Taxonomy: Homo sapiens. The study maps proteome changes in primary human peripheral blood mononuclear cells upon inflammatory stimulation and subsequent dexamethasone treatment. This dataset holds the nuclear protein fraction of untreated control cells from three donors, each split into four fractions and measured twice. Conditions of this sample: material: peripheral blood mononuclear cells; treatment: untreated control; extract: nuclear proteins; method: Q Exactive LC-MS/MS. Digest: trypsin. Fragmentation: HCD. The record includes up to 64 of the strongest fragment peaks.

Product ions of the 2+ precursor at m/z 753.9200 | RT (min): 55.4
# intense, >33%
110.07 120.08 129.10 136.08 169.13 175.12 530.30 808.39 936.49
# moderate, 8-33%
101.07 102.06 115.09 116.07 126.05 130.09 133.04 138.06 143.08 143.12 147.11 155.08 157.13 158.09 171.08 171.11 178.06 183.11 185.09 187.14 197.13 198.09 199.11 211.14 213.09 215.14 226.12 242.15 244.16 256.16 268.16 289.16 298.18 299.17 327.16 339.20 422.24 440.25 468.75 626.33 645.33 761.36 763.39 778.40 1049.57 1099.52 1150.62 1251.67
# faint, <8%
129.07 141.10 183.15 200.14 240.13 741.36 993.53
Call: AAITTLKYDQLGGR, 0.99
Error: +3.5 ppm
Share of listed intensity explained: 41%
Bonds covered: 10 of 13
Protein match: WD repeat-containing protein 3 (WDR3, Q9UNX4)
Precursor neutral mass: 1505.825 Da
Order not shown by the fragments: Q10-L11
Fragment annotation: y7 at 808.39; y8 at 936.49; imm(Y) at 136.08; y5 at 530.30; y1 at 175.12; y11 at 1251.67; y9 at 1049.57; y10 at 1150.62; y6 at 645.33; b3 at 256.16; a2 at 115.09; y1-NH3 at 158.09; b2 at 143.08; imm(Q) at 101.07; b5-H2O at 440.25; b4-H2O at 339.20; y8++ at 468.75; internal QLG at 299.17; y3 at 289.16; y11++ at 626.33